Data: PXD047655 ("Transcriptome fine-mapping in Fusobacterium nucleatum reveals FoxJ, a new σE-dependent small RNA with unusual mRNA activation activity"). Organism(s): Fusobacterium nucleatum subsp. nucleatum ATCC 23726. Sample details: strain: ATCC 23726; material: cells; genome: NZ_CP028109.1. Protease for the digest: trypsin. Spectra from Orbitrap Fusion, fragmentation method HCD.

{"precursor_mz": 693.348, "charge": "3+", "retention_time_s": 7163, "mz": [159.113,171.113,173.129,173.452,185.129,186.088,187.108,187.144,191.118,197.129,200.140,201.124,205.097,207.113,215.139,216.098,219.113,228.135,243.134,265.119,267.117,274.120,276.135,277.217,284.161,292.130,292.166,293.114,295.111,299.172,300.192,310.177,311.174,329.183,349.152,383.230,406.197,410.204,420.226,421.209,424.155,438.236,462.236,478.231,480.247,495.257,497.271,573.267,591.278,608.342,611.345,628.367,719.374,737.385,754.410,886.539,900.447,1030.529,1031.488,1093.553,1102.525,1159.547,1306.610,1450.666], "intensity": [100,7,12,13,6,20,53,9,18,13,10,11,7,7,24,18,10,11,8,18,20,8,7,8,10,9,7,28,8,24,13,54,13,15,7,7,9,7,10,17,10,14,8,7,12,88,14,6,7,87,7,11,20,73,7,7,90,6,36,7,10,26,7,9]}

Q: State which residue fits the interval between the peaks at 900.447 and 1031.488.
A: The interval measures 131.041 and matches methionine (M), residue mass 131.040.

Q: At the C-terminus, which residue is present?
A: It is lysine (K).

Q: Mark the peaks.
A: 310.177 y2; 438.236 y3; 495.257 y4; 608.342 y5; 737.385 y6; 900.447 y7; 1031.488 y8; 1102.525 y9; 1159.547 y10; 1306.610 y11; 1450.666 y13; 187.108 b2; 300.192 b3; 628.367 b6; 292.166 y2-H2O; 420.226 y3-H2O; 421.209 y3-NH3; 478.231 y4-NH3; 719.374 y6-H2O; 383.230 b4-H2O; 497.271 b5-H2O; 611.345 b6-NH3; 754.410 b8-H2O; 1030.529 b11-NH3; 159.113 a2; 171.113 int. LG; 186.088 int. GQ; 187.144 int. LT-CO; 197.129 int. LT-H2O; 200.140 int. NL-CO; 205.097 int. FG; 215.139 int. LT; 216.098 int. TN; 228.135 int. NL; 243.134 int. EL; 265.119 int. YE-CO; 267.117 int. MY-CO; 276.135 int. FGA; 292.130 int. QY; 293.114 int. YE; 295.111 int. MY; 299.172 int. LGQ; 311.174 int. LTN-H2O; 329.183 int. LTN; 349.152 int. GQY; 406.197 int. YEL; 424.155 int. MYE; 462.236 int. LGQY

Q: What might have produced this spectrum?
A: SVLTNLGSFGAMYELGQYK (0.99)

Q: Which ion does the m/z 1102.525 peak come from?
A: m/z 1102.525 is identified as y9, representing the last 9 residues (AMYELGQYK), charge 1+.

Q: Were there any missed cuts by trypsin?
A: No missed cleavages.

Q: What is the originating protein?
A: Phosphoribosylformylglycinamidine cyclo-ligase (purM, Q8REV3), residues 33 to 51.

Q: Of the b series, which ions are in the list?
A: b2, b3 and b6.